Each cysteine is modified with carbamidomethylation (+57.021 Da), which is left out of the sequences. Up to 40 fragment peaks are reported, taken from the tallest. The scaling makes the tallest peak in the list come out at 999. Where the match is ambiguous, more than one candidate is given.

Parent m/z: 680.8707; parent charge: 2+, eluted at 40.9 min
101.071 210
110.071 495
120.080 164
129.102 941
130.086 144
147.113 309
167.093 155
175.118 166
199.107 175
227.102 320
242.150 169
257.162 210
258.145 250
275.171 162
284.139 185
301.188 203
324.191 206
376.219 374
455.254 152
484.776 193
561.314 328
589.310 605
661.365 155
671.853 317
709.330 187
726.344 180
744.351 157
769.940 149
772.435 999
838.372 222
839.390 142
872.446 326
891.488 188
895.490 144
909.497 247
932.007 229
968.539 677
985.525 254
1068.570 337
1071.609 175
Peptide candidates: {"(pyro)-QVLQHPWITQK": "99%"}
Modifications: cyclisation to pyroglutamate on the N-terminus
Chemical formula: C64H97N17O16
Precursor mass error: -2.3 ppm
Intensity explained: 63%
Cleavages seen: 7 of 10
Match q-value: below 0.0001
Protein's organism: Mus musculus
Neutral mass: 1359.727 Da
Order not shown by the fragments: Q1-L3, P6-W7
Matched peaks:
y1 147.113
y2 275.171
y3 376.219
y6 772.435
y7 909.497
y7^2 455.254
b3 324.191
b5 589.310
b7 872.446
b8 985.525
y1-H2O 129.102
y1-NH3 130.086
y2-H2O 257.162
y2-NH3 258.145
y7-H2O 891.488
b9-H2O 1068.570
a5 561.314
internal LQ 242.150
internal PW 284.139
imm Q 101.071
imm H 110.071

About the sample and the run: Species of origin: Mus musculus. The digest was prepared with trypsin. Acquired on Orbitrap Eclipse with HCD.